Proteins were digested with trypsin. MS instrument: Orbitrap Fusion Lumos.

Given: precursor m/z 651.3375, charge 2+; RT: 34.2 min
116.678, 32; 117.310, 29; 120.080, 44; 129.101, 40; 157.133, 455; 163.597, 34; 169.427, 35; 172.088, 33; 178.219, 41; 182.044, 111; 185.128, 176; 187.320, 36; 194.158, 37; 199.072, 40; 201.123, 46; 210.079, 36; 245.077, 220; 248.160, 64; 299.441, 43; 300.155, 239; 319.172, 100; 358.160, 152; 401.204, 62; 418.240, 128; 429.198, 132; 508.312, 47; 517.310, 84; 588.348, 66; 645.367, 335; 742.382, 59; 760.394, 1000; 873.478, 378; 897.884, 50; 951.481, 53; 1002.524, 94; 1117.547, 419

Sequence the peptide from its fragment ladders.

For precursor m/z 651.3375 and charge 2+: neutral mass 1300.660 Da.

y ions read from the C-terminal end; the starting point is water plus a proton (19.018):
y ion 319.172: +300.154 = unidentified residues
y ion 418.240: +99.068 = V
y ion 517.310: +99.070 = V
y ion 588.348: +71.038 = A
y ion 645.367: +57.019 = G
y ion 760.394: +115.027 = possibly D
y ion 873.478: +113.084 = L/I
y ion 1002.524: +129.046 = E
y ion 1117.547: +115.023 = D
Spacing between the final y ion and MH+: 184.12 = a mass that would fit A + L/I

b ladder, read from the N-terminal end, beginning with a proton (1.007):
b2 185.128: +184.121 = a mass that would fit A + L/I
b3 300.155: +115.027 = D
b4 429.198: +129.043 = E

Together the steps give [184.121 Da]DEL[115.027 Da]GAVV[300.154 Da], with each open stretch written as its mass. Leu and Ile weigh the same, so both are written L.

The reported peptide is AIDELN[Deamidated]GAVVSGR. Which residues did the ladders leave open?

184.121 Da is AI, whose residues add up to 184.121.
115.027 Da is N[Deamidated], whose residues add up to 115.027.
300.154 Da is SGR, whose residues add up to 300.155.
The whole peptide comes to 1300.662 Da, against 1300.660 measured.

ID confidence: 0.99
Peak assignments:
- a2, 157.133
- b2, 185.128
- int. DE, 245.077
- b3, 300.155
- y3, 319.172
- int. IDE, 358.160
- a4, 401.204
- y4, 418.240
- b4, 429.198
- y5, 517.310
- y6, 588.348
- y7, 645.367
- y8-18, 742.382
- y8, 760.394
- y9, 873.478
- y10, 1002.524
- y11, 1117.547